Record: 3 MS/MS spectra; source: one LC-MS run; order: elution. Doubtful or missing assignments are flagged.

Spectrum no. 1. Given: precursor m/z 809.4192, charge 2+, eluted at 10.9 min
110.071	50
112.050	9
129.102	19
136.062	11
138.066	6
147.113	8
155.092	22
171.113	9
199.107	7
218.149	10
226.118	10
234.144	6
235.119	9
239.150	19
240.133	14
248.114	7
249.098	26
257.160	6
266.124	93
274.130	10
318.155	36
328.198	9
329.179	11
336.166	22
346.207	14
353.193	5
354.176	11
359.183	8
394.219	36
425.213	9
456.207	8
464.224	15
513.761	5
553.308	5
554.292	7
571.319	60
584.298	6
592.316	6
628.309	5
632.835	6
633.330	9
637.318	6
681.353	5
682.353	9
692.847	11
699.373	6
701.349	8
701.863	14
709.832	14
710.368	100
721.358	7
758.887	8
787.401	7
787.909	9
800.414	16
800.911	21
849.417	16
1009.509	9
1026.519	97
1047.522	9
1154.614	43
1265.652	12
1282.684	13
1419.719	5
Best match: TPHQKPTEQPQQAK
P(correct): 0.99
Elemental formula: C69H112N22O23; Calculated monoisotopic mass: 1616.8271 Da; Residues the ladder does not order: P6-E8, P10-Q11
Peak annotations:
147.113	y1+
218.149	y2+
346.207	y3+
571.319	y5+
699.373	y6+
1026.519	y9+
513.761	y9++
1154.614	y10+
1419.719	y12+
710.368	y12++
758.887	y13++
199.107	b2+
336.166	b3+
464.224	b4+
592.316	b5+
1047.522	b9+
129.102	y1-H2O+
328.198	y3-H2O+
329.179	y3-NH3+
554.292	y5-NH3+
682.353	y6-NH3+
1265.652	y11-NH3+
632.835	y11-H2O++
633.330	y11-NH3++
318.155	b3-H2O+
628.309	b11-NH3++
171.113	a2+
800.414	prec-H2O++
800.911	prec-NH3++
226.118	internal-QP
235.119	internal-PH
257.160	internal-QK
266.124	internal-HQ
354.176	internal-QPQ
394.219	internal-HQK
425.213	internal-PQQA
456.207	internal-PTEQ
110.071	H immonium

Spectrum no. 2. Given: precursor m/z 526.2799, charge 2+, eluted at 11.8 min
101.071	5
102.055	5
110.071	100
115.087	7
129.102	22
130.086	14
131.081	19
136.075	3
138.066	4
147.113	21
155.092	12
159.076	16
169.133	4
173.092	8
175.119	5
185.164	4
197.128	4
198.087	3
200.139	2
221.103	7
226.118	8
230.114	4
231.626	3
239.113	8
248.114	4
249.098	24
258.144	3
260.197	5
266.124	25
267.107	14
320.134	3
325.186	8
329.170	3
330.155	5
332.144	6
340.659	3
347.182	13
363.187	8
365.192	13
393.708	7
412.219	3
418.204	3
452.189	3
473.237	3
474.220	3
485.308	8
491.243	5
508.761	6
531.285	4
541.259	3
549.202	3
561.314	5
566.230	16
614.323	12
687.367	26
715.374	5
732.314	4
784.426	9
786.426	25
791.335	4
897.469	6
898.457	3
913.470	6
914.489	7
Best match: HQVPVQSEK
P(correct): 0.99
Elemental formula: C45H74N14O15; Calculated monoisotopic mass: 1050.5458 Da; Residues the ladder does not order: S7-E8
Peak annotations:
147.113	y1+
363.187	y3+
491.243	y4+
687.367	y6+
786.426	y7+
914.489	y8+
266.124	b2+
365.192	b3+
231.626	b4++
561.314	b5+
129.102	y1-H2O+
130.086	y1-NH3+
258.144	y2-H2O+
473.237	y4-H2O+
474.220	y4-NH3+
897.469	y8-NH3+
248.114	b2-H2O+
249.098	b2-NH3+
347.182	b3-H2O+
169.133	internal-VP-CO
197.128	internal-VP
325.186	internal-QVP
412.219	internal-PVQS
541.259	internal-PVQSE
101.071	Q immonium
102.055	E immonium
110.071	H immonium

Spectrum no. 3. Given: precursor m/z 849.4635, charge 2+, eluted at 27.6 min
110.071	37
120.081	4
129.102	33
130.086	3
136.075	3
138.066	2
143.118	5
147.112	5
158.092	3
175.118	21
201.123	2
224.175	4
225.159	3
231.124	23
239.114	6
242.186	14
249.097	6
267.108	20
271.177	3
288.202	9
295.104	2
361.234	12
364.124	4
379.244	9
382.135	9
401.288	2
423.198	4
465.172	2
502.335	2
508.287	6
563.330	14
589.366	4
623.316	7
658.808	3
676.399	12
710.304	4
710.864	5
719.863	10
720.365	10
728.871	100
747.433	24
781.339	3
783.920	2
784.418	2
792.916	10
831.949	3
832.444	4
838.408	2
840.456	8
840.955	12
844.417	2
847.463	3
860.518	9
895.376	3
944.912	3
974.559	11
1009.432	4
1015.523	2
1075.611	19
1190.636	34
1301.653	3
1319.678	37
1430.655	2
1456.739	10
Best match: LKHEDTNLASSTLLR
P(correct): 0.75
Alternative assignments: LKHEDTNLASSTIIR (confidence 0.20)
Peak annotations under the best match:
175.118	y1+
288.202	y2+
401.288	y3+
502.335	y4+
589.366	y5+
676.399	y6+
747.433	y7+
860.518	y8+
974.559	y9+
1075.611	y10+
1190.636	y11+
1319.678	y12+
1456.739	y13+
728.871	y13++
792.916	y14++
242.186	b2+
379.244	b3+
508.287	b4+
623.316	b5+
838.408	b7+
158.092	y1-NH3+
271.177	y2-NH3+
719.863	y13-H2O++
720.365	y13-NH3++
783.920	y14-H2O++
224.175	b2-H2O+
225.159	b2-NH3+
361.234	b3-H2O+
840.456	prec-H2O++
840.955	prec-NH3++
239.114	internal-HE-CO
249.097	internal-HE-H2O
267.108	internal-HE
364.124	internal-HED-H2O
382.135	internal-HED
110.071	H immonium
784.418	y14-H2O++ 13C

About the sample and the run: In terms of species, the sample is from Homo sapiens. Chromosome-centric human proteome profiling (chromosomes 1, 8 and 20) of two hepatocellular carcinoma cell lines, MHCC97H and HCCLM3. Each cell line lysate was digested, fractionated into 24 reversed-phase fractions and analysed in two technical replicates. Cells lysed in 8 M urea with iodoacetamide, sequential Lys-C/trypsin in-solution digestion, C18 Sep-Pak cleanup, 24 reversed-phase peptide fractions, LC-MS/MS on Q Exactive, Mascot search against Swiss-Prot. Sample details: run type: fraction series; strain: MHCC97H; material: cells; health: hepatocellular carcinoma; method: Q Exactive, data-dependent LC-MS/MS. Peptides were fragmented with HCD.